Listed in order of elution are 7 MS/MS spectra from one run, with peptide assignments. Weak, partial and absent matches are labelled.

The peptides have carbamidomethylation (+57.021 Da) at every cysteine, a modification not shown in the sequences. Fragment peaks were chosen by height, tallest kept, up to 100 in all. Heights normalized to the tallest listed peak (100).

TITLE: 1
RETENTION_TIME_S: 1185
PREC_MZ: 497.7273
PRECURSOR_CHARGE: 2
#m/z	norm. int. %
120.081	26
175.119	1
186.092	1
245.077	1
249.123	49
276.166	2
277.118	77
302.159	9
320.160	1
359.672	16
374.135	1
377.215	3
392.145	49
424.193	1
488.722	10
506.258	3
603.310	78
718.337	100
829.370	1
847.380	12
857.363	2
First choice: FEDPETTR (prob. 0.99)
PTMs: none
Measured neutral mass: 993.440 Da
Identified fragments: 120.081 is immonium F, 175.119 is y1, 245.077 is internal ED, 249.123 is a2, 276.166 is y2, 277.118 is b2, 302.159 is y5++, 359.672 is y6++, 374.135 is b3-H2O, 377.215 is y3, 392.145 is b3, 424.193 is y7++, 488.722 is precursor-H2O++, 506.258 is y4, 603.310 is y5, 718.337 is y6, 829.370 is y7-H2O, 847.380 is y7

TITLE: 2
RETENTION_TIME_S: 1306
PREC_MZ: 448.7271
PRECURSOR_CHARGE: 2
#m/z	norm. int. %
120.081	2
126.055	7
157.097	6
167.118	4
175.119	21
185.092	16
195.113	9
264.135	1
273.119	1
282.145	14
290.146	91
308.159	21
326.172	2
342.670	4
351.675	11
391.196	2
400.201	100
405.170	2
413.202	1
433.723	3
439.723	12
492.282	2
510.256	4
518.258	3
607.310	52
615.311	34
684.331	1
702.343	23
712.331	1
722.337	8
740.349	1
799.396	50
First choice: PPSPLDDR (prob. 0.99)
PTMs: none
Measured neutral mass: 895.440 Da
Identified fragments: 157.097 is internal PS-CO, 167.118 is a2, 175.119 is y1, 185.092 is internal PS, 195.113 is b2, 264.135 is b3-H2O, 273.119 is y2-NH3, 282.145 is b3, 290.146 is y2, 308.159 is y5++, 326.172 is internal PLD, 342.670 is y6-H2O++, 351.675 is y6++, 391.196 is y7-H2O++, 400.201 is y7++, 405.170 is y3, 413.202 is internal SPLD, 439.723 is precursor-H2O++, 492.282 is b5, 510.256 is internal PSPLD, 518.258 is y4, 607.310 is b6, 615.311 is y5, 684.331 is y6-H2O, 702.343 is y6, 722.337 is b7, 799.396 is y7

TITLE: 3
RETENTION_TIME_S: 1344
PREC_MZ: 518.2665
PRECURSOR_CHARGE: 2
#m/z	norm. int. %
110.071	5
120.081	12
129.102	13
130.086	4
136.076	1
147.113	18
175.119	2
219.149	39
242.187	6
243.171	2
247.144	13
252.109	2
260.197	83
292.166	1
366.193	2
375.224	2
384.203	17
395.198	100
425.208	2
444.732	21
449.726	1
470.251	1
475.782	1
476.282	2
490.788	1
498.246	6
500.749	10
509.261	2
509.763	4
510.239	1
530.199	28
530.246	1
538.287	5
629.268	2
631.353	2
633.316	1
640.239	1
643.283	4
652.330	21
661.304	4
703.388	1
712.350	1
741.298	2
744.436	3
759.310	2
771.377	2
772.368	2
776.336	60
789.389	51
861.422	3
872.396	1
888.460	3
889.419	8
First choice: FVHNYDLK (prob. 0.99)
PTMs: none
Measured neutral mass: 1034.518 Da
Identified fragments: 110.071 is immonium H, 120.081 is immonium F, 129.102 is y1-H2O, 130.086 is y1-NH3, 136.076 is immonium Y, 147.113 is y1, 219.149 is a2, 242.187 is y2-H2O, 243.171 is y2-NH3, 247.144 is b2, 252.109 is internal HN, 260.197 is y2, 366.193 is b3-H2O, 375.224 is y3, 384.203 is b3, 395.198 is y6++, 444.732 is y7++, 470.251 is a4, 498.246 is b4, 509.261 is precursor-H2O++, 530.199 is internal HNYD, 538.287 is y4, 633.316 is a5, 652.330 is y5, 661.304 is b5, 759.310 is b6-NH3, 771.377 is y6-H2O, 772.368 is y6-NH3, 776.336 is b6, 789.389 is y6, 861.422 is a7, 872.396 is b7-NH3, 888.460 is y7, 889.419 is b7

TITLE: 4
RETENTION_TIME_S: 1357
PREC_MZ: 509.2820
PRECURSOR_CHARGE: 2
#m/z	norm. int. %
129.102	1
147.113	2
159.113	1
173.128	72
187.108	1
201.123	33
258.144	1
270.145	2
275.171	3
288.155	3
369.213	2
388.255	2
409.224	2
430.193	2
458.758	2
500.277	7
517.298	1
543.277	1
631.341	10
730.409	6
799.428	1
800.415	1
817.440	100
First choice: TVSVNEIQK (prob. 0.99)
PTMs: none
Measured neutral mass: 1016.549 Da
Identified fragments: 129.102 is y1-H2O, 147.113 is y1, 159.113 is internal VS-CO, 173.128 is a2, 187.108 is internal VS, 201.123 is b2, 258.144 is y2-NH3, 270.145 is b3-H2O, 275.171 is y2, 288.155 is b3, 369.213 is b4-H2O, 388.255 is y3, 409.224 is y7++, 430.193 is internal SVNE, 458.758 is y8++, 500.277 is precursor-H2O++, 517.298 is y4, 631.341 is y5, 730.409 is y6, 799.428 is y7-H2O, 800.415 is y7-NH3, 817.440 is y7

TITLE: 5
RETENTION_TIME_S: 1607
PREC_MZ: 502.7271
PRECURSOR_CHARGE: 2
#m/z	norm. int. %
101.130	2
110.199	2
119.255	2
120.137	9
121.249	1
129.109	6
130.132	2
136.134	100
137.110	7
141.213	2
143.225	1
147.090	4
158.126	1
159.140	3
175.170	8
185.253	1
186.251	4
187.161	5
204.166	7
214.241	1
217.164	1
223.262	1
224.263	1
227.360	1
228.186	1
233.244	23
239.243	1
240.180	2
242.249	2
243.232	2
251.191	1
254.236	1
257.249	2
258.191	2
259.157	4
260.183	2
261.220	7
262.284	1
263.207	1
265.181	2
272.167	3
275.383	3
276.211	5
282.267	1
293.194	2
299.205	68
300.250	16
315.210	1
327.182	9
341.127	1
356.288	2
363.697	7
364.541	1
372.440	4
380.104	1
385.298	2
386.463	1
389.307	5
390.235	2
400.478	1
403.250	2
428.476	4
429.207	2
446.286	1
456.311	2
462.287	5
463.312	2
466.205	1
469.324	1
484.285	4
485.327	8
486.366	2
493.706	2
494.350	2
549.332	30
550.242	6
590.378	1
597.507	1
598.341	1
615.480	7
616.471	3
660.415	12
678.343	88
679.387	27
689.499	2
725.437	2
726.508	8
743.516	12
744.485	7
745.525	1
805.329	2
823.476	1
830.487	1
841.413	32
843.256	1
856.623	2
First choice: YYESWTR (prob. 0.60)
Measured neutral mass: 1003.440 Da
Identified fragments: nothing assigned

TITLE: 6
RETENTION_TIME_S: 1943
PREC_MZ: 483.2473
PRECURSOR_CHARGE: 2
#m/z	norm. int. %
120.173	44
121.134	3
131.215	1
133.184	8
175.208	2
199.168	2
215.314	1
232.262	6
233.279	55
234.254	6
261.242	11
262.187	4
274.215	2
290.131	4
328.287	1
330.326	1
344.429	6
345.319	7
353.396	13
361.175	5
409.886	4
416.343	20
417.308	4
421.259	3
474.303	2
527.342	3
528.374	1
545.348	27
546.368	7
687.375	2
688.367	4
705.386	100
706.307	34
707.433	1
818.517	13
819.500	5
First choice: FLCEALGR (prob. 0.60)
Measured neutral mass: 964.480 Da
Identified fragments: nothing assigned

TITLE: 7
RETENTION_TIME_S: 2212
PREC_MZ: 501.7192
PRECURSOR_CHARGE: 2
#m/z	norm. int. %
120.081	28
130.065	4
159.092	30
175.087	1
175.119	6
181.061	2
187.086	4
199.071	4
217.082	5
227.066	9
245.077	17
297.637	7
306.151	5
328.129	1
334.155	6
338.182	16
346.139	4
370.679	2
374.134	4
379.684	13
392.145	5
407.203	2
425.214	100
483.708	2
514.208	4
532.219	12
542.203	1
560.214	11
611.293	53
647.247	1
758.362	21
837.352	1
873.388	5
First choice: EDFWSYR (prob. 0.99)
PTMs: none
Measured neutral mass: 1001.424 Da
Identified fragments: 120.081 is immonium F, 159.092 is immonium W, 175.119 is y1, 217.082 is a2, 227.066 is b2-H2O, 245.077 is b2, 297.637 is y4-NH3++, 306.151 is y4++, 334.155 is internal FW, 338.182 is y2, 370.679 is y5-H2O++, 374.134 is b3-H2O, 379.684 is y5++, 392.145 is b3, 407.203 is y3-H2O, 425.214 is y3, 560.214 is b4-H2O, 611.293 is y4, 647.247 is b5-H2O, 758.362 is y5, 873.388 is y6

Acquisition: The fragments were produced by HCD. Sample: chemically synthesised peptides.